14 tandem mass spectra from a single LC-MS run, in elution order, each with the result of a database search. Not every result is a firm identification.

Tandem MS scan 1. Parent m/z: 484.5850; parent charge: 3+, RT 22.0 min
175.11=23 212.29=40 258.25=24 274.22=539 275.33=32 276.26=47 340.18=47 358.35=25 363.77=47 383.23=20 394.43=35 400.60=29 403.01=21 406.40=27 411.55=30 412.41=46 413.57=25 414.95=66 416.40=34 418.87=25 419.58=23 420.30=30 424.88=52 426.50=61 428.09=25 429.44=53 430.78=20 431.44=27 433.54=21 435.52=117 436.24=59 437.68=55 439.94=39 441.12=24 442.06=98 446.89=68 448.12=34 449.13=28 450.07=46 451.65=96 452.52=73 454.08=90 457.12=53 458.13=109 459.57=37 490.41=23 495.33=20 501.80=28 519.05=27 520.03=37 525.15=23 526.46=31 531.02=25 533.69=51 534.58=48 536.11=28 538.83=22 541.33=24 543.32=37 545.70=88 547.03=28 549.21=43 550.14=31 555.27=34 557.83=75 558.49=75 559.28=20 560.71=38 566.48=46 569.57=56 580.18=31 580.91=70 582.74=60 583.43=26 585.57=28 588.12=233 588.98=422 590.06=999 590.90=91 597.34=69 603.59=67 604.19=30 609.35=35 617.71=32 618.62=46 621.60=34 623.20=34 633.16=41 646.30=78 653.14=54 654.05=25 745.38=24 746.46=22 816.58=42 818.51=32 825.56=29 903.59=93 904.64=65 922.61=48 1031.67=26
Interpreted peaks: y1 = 175.11 | y2 = 274.22 | y5 = 543.32 | y10(2+) = 545.70 | y11(2+) = 588.98 | y12(3+) = 435.52 | b2 = 276.26 | b11(2+) = 590.06 | y8-H2O(2+) or y8-NH3(2+) = 451.65
Proposed sequence: M(+15.99)KSAVYRGPGDVR
ID confidence: moderate
Not ruled out: n/a

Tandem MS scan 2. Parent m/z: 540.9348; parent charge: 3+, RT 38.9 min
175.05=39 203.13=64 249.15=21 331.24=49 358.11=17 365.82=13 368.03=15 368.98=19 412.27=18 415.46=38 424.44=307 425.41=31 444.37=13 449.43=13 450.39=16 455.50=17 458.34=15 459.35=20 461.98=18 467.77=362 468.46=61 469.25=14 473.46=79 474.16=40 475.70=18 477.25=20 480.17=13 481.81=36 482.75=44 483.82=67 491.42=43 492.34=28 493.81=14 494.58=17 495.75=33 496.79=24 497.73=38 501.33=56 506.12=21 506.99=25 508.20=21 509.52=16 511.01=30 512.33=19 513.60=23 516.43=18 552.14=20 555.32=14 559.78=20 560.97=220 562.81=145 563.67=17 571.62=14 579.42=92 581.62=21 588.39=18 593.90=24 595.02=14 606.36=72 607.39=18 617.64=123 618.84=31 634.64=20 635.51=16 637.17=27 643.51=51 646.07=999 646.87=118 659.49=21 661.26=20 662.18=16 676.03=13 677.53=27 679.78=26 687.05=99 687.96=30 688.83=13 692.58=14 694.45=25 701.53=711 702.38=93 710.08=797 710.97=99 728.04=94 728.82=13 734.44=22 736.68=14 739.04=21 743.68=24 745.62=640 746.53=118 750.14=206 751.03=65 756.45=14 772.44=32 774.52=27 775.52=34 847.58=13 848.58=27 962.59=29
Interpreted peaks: y2 = 249.15 | y5 = 606.36 | y6 = 734.44 | y7(2+) = 424.44 | y8 = 962.59 | y8(2+) = 481.81 | y10(2+) = 560.97 | y11(2+) = 617.64 | y12(2+) = 646.07 | y13(2+) = 710.08 | y14(2+) = 745.62 | b2 = 203.13 | b3 = 331.24 | b5 = 501.33 | b7 = 659.49 | b8 = 774.52 | b13(2+) = 687.05 | a2 = 175.05 | y5 iso1 = 607.39
Proposed sequence: MAQGLSADIKTKQDD
ID confidence: very high
Not ruled out: n/a
Calculated mass: 1619.7825 Da | Order taken from the database: S6-A7, T11-Q13

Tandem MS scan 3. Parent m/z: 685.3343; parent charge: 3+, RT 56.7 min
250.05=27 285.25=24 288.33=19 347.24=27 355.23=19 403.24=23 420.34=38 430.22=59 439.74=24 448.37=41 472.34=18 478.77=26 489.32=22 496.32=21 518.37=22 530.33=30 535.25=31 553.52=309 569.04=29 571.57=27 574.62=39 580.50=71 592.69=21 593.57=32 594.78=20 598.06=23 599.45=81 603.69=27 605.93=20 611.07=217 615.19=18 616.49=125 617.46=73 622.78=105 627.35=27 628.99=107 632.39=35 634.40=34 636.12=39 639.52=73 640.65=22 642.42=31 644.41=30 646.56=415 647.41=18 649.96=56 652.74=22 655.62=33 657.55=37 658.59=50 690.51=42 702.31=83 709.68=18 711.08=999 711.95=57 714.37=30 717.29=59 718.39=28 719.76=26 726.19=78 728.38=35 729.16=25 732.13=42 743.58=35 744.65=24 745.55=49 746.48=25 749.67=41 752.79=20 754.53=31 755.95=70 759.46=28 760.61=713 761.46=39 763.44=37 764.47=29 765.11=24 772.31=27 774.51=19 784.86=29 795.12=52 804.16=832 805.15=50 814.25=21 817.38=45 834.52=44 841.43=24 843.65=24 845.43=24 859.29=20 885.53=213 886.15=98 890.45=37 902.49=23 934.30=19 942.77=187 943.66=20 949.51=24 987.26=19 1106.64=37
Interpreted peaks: y10(2+) = 553.52 | y11(2+) = 611.07 | y12(2+) = 646.56 | y13(2+) = 711.08 | y14(2+) = 760.61 | y15(2+) = 804.16 | y16(2+) = 885.53 | y17(2+) = 942.77 | y17(3+) = 628.99 | b3 = 285.25 | b4 = 448.37 | b5 = 535.25 | b6 = 634.40 | b7 = 763.44 | b8 = 834.52 | b9 = 949.51 | b6-H2O = 616.49 | b12-H2O(2+) or y17-H2O(3+) = 622.78 | y13-NH3(2+) or y13-H2O(2+) = 702.31
Proposed sequence: GINYSVEADPDTTAKGM(+15.99)LR
ID confidence: very high
Not ruled out: n/a
Calculated mass: 2052.9786 Da | Order taken from the database: G1-I2, P10-R19

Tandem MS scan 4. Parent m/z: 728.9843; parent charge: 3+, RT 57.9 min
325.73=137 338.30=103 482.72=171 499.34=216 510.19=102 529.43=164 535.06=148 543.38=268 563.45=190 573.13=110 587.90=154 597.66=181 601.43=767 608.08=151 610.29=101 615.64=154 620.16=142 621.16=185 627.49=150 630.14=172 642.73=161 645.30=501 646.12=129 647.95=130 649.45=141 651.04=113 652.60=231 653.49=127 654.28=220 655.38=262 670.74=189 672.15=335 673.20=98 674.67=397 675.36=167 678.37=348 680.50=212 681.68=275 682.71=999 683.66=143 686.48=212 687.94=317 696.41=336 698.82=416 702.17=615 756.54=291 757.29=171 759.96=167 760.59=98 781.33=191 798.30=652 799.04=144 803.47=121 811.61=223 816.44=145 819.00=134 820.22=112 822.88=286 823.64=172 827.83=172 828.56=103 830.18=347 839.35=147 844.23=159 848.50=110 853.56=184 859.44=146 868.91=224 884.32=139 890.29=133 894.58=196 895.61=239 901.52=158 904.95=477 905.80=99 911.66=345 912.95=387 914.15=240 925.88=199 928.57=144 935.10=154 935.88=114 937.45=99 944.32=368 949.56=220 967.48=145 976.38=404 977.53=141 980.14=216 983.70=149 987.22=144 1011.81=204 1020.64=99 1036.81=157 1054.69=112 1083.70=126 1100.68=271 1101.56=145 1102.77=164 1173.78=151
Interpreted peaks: y7 = 822.88 | y9 = 1100.68 | y11(2+) = 687.94 | y13(2+) = 830.18 | y14(2+) = 911.66 | y15(2+) = 976.38 | y16(2+) = 1011.81 | b5 = 674.67 | b6 = 811.61 | b10(2+) = 682.71 | y9 iso1 = 1101.56
Proposed sequence: YAEYFHHHYDM(+15.99)QLAGMR
ID confidence: high
Not ruled out: YAEYFHHHYDMQLAGM(+15.99)R (very low)
Calculated mass: 2183.9306 Da | Order taken from the database: Y9-D10, M11-R17

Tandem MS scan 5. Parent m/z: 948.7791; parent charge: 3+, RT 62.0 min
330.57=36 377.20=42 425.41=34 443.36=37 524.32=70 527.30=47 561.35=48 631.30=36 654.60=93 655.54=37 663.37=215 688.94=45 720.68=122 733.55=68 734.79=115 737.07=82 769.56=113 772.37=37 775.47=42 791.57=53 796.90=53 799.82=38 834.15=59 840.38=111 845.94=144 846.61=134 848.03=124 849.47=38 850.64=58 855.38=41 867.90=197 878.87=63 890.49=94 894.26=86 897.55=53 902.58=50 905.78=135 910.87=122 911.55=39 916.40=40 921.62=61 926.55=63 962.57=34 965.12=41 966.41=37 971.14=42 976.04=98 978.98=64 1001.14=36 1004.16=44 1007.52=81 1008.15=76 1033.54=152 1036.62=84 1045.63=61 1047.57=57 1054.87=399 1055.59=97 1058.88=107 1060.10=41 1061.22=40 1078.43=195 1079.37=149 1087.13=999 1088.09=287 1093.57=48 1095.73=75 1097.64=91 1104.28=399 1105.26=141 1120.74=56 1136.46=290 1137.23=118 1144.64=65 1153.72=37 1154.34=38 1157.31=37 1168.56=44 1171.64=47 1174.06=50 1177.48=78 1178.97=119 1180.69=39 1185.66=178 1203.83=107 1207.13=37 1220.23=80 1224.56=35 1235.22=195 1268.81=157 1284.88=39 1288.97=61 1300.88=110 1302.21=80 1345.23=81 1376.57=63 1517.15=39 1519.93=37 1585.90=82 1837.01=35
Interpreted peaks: y3 = 377.20 | y11(2+) = 663.37 | y17(2+) = 978.98 | y18(2+) = 1007.52 | y21(2+) = 1136.46 | y22(2+) = 1185.66 | y24(2+) = 1300.88 | b18(2+) = 962.57
Proposed sequence: LMTEVVGTGTKSAEDM(+15.99)TREQASEAMR
ID confidence: high
Not ruled out: n/a
Calculated mass: 2843.3099 Da | Order taken from the database: L1-M2, T3-E4, V6-T8, T10-D15, M16-R18, E19-E23, A24-R26

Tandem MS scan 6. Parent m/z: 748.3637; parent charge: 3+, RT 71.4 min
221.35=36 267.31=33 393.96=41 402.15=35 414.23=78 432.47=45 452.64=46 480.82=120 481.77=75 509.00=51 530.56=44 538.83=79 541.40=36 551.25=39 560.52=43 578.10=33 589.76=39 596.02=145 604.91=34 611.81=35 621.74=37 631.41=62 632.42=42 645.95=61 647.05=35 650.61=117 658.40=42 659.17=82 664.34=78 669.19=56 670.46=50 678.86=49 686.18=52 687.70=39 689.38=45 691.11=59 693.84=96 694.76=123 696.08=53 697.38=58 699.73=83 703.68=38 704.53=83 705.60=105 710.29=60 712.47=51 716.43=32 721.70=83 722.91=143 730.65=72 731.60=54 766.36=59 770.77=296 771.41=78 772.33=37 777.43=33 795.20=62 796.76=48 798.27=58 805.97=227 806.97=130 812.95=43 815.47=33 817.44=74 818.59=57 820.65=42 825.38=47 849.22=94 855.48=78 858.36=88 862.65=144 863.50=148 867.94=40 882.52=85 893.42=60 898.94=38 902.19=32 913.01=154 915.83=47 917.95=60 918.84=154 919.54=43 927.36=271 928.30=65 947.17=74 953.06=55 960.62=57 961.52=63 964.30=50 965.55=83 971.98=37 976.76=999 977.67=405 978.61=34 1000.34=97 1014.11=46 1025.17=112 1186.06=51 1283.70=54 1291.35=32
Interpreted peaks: y9 = 960.62 | y9(2+) = 480.82 | y11(2+) = 596.02 | y14(2+) = 770.77 | y15(2+) = 805.97 | y16(2+) = 862.65 | y17(2+) = 927.36 | y18(2+) = 976.76 | b6 = 704.53 | b11 = 1283.70 | b17(2+) = 913.01
Proposed sequence: YKVELAGYEDDEGGARAMLR
ID confidence: very high
Not ruled out: n/a
Calculated mass: 2242.0688 Da | Order taken from the database: Y1-K2, G7-E9, E12-A17, M18-R20

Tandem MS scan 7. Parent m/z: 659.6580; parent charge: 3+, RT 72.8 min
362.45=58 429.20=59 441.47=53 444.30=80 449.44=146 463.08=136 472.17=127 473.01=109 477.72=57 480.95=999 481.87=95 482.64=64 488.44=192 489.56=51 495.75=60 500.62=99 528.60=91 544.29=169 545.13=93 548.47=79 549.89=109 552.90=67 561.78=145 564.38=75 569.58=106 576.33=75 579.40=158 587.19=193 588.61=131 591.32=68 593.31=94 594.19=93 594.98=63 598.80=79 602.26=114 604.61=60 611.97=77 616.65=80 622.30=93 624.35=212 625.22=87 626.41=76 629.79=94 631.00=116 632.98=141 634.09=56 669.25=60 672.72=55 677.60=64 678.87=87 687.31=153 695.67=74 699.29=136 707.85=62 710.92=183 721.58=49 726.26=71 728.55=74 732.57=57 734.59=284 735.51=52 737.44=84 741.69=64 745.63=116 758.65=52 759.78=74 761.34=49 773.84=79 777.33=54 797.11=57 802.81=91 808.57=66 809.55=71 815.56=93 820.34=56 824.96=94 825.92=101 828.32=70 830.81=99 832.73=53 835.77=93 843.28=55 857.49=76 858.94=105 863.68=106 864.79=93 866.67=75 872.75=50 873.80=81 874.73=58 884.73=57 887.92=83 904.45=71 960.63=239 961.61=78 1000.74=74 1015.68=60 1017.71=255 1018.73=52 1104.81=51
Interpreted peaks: y4 = 488.44 | y6 = 734.59 | y7 = 863.68 | y8 = 960.63 | y8(2+) = 480.95 | y10 = 1104.81 | b5 = 441.47 | b6 = 588.61 | b8 = 758.65 | b9 = 873.80 | b11 = 1017.71 | b15(2+) = 745.63 | y5-H2O = 569.58 | y4 iso1 = 489.56 | y6 iso1 = 735.51 | b9 iso1 = 874.73 | y8 iso1 = 961.61 | b11 iso1 = 1018.73
Proposed sequence: GIGRGFGLDGSPEM(+15.99)VQNAR
ID confidence: very high
Not ruled out: n/a
Calculated mass: 1975.9534 Da | Order taken from the database: G1-G5, G7-L8, G10-S11, M14-V15, Q16-R19

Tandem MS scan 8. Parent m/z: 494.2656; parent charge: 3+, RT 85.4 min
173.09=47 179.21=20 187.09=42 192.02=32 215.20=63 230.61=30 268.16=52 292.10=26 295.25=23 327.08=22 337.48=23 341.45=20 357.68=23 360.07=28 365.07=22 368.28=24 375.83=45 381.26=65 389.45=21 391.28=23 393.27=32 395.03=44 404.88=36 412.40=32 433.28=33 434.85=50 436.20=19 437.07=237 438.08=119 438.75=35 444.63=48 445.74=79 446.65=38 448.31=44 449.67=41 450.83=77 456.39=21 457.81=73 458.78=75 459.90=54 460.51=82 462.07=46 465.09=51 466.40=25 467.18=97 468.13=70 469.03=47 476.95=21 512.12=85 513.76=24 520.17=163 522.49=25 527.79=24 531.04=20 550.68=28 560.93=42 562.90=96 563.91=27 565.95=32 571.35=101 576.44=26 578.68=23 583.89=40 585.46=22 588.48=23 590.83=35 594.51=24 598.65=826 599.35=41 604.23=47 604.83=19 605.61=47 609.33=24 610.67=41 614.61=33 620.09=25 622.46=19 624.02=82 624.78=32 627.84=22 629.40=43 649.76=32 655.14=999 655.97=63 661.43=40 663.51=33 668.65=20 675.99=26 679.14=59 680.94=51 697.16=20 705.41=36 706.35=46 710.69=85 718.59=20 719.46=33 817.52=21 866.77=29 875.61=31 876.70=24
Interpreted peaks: y4 = 460.51 | y9(2+) = 562.90 | y10(2+) = 598.65 | y11(2+) = 655.14 | y11(3+) = 437.07 | b2 = 173.09 | y5-NH3 = 571.35
Proposed sequence: ATLAM(+15.99)LFEKPSTR
ID confidence: high
Not ruled out: n/a
Calculated mass: 1479.7756 Da | Order taken from the database: A1-T2, M5-K9, P10-R13

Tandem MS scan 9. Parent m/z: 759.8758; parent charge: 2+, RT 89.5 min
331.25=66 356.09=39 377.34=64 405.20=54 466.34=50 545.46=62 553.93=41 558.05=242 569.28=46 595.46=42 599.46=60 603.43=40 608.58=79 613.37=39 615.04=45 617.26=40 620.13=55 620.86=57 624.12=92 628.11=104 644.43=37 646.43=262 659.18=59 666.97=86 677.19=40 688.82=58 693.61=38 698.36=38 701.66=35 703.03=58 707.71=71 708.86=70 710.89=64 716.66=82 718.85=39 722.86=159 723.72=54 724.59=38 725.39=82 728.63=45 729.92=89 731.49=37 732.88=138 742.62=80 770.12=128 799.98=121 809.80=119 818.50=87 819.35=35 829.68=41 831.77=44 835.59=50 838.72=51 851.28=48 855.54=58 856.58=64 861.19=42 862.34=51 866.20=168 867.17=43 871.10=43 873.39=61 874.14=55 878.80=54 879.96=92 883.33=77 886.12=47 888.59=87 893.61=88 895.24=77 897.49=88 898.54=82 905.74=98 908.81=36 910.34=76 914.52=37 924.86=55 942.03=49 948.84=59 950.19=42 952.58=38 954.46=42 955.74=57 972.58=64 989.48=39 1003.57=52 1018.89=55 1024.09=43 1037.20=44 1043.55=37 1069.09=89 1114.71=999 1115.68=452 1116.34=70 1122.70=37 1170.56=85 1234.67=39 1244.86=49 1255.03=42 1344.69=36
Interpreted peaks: y3 = 331.25 | y5 = 545.46 | y6 = 646.43 | y8 = 888.59 | y10 = 1114.71 | y10(2+) = 558.05 | b4 = 405.20 | b8 = 873.39 | b13 = 1344.69 | y12-H2O(2+) = 628.11 | b6-H2O = 613.37 | b11-H2O = 1170.56 | y10 iso1 = 1115.68
Proposed sequence: MDGTPEEITTLVGR
ID confidence: very high
Not ruled out: n/a
Calculated mass: 1517.7396 Da | Order taken from the database: M1-T4, P5-E6, E7-I8, T10-L11, V12-G13

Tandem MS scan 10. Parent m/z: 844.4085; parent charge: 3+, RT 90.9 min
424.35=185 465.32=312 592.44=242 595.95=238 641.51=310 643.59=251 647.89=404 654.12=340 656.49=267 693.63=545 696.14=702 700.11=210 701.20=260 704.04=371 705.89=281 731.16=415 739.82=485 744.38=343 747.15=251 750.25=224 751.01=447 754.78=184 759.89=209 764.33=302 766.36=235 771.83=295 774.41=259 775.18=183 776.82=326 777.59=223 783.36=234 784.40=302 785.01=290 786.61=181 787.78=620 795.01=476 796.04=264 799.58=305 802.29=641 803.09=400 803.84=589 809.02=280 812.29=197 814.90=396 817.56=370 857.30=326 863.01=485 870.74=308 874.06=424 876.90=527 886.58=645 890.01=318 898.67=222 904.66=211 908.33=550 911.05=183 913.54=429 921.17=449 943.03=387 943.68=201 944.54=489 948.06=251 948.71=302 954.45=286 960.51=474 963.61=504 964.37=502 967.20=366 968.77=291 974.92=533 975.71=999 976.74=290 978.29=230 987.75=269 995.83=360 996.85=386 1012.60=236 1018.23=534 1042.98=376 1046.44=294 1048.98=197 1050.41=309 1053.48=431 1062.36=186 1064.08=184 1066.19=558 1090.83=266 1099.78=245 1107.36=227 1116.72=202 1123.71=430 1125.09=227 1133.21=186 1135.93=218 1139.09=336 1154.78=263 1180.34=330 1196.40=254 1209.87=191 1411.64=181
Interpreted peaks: no assignments
Proposed sequence: unknown

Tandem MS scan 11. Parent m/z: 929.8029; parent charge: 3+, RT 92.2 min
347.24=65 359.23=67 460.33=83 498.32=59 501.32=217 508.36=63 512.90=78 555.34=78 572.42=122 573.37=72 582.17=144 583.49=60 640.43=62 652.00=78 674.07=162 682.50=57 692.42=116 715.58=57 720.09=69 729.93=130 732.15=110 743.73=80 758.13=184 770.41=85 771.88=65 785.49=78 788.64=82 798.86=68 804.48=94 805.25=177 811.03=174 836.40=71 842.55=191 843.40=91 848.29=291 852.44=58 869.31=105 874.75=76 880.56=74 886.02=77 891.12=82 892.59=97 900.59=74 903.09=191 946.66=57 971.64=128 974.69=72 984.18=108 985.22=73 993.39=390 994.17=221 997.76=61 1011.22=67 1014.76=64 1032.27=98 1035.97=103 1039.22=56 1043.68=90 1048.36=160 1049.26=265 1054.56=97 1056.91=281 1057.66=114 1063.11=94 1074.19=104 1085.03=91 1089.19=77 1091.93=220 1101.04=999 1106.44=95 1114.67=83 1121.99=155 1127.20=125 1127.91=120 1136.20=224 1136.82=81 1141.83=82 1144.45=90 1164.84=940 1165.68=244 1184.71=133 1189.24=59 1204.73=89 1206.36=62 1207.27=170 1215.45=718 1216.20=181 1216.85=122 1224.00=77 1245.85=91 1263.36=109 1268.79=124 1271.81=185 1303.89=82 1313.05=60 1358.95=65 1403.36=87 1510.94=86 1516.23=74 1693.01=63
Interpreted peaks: no assignments
Proposed sequence: not identified

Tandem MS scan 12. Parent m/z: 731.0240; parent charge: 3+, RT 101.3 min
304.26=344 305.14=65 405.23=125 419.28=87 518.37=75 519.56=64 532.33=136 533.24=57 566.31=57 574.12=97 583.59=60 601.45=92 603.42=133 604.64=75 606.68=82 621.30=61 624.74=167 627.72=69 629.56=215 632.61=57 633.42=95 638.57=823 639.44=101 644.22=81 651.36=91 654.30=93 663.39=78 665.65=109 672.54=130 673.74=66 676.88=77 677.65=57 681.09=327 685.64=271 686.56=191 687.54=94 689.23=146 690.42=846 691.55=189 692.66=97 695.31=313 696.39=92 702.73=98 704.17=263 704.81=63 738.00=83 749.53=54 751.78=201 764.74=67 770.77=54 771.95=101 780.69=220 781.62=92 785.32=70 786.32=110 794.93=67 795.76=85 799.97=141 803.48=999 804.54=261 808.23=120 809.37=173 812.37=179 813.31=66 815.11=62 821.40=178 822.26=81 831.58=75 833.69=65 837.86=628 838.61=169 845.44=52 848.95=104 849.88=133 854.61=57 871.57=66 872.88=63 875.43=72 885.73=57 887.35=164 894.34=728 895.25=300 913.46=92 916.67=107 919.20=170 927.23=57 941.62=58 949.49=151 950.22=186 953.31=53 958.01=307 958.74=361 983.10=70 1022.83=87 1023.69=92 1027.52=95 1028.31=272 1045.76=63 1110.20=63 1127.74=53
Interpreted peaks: y2 = 304.26 | y3 = 419.28 | y4 = 532.33 | y5 = 603.42 | y6 = 690.42 | y7 = 803.48 | y8 = 916.67 | y9 = 1045.76 | y10(2+) = 601.45 | y11(2+) = 665.65 | y13(2+) = 780.69 | y14(2+) = 837.86 | y15(2+) = 894.34 | y16(2+) = 958.01 | y17(2+) = 1022.83 | b3 = 405.23 | b4 = 518.37 | b9(2+) = 574.12 | b10(2+) = 638.57 | b11(2+) = 695.31 | b12(2+) = 751.78 | b13(2+) = 794.93 | b15(2+) = 887.35 | b7-NH3 = 845.44 | y4 iso1 = 533.24 | y6 iso1 = 691.55 | y7 iso1 = 804.54
Proposed sequence: M(+15.99)EQLNETQREILSALDER
ID confidence: very high
Not ruled out: n/a
Calculated mass: 2190.0587 Da | Order taken from the database: E6-T7, E17-R18

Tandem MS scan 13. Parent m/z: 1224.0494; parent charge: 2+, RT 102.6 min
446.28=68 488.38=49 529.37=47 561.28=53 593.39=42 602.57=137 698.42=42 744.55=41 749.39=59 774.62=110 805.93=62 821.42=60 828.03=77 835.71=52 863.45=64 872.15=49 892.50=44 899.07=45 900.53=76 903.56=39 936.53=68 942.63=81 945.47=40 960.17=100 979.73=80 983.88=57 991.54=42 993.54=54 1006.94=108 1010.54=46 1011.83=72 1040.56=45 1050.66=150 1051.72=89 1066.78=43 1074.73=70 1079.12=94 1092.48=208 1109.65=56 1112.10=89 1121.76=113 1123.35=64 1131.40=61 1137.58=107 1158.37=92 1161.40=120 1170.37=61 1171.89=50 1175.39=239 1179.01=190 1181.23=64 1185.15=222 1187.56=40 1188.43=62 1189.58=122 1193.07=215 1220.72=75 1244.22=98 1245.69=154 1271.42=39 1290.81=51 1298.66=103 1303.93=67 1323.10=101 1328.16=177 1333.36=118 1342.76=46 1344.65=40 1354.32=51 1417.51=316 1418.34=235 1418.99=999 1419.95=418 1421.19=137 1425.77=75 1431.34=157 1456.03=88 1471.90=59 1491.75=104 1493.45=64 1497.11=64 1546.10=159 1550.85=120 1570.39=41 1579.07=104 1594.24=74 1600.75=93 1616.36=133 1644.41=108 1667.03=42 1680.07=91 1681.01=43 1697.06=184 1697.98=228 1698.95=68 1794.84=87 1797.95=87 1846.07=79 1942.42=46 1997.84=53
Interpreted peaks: no assignments
Proposed sequence: unassigned

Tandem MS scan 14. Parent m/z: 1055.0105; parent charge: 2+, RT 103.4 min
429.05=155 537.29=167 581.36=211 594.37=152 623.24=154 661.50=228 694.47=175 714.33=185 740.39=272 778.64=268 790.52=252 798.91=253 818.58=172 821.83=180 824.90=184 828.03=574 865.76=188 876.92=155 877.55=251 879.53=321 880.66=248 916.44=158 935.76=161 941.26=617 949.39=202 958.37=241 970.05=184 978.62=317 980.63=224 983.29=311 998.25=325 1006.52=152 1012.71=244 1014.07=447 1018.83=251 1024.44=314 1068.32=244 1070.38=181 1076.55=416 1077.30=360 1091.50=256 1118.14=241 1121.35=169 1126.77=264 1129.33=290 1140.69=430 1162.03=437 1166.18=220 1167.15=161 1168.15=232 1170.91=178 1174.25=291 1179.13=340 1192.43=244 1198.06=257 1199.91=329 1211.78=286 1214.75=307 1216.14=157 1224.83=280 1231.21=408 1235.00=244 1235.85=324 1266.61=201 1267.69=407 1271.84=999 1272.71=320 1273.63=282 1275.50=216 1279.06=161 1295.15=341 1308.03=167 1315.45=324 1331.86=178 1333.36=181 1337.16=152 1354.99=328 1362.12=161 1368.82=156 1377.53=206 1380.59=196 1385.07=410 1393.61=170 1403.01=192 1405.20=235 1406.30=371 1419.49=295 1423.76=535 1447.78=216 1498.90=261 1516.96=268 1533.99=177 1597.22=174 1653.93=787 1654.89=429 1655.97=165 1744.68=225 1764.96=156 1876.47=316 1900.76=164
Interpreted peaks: y5 = 537.29 | y6 = 594.37 | y8 = 778.64 | y9 = 879.53 | y11 = 1170.91 | y12 = 1271.84 | y13 = 1385.07 | y16 = 1653.93 | y18(2+) = 941.26 | b12 = 1331.86 | b13 = 1403.01 | b14-NH3 = 1498.90 | y12 iso1 = 1272.71 | y16 iso1 = 1654.89
Proposed sequence: DLQVGPDITQYTALGGDM(+15.99)AK
ID confidence: very high
Not ruled out: n/a
Calculated mass: 2108.0096 Da | Order taken from the database: D1-L2, Q3-V4, G5-D7, Q10-Y11, G16-K20

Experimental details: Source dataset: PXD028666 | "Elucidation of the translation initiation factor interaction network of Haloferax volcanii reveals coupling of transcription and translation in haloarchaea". Derived from Haloferax volcanii. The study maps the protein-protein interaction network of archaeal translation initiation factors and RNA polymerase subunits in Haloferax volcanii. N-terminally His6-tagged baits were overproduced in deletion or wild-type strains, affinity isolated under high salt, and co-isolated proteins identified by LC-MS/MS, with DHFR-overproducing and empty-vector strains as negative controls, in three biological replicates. Nickel-chelating Sepharose affinity eluates dialyzed, trypsin digested, C18 desalted; nanoLC on 50 cm C18 column, Orbitrap Velos Pro, data-dependent CID or HCD MS/MS; Proteome Discoverer SEQUEST search. Conditions of this sample: material: cytoplasmic extract, nickel affinity eluate; extract: His6-tag co-affinity isolation, tryptic digest. The digest was prepared with trypsin. Instrument used: LTQ Orbitrap Velos. Fragmentation used: CID. Fragment m/z values are accurate only to about 0.5.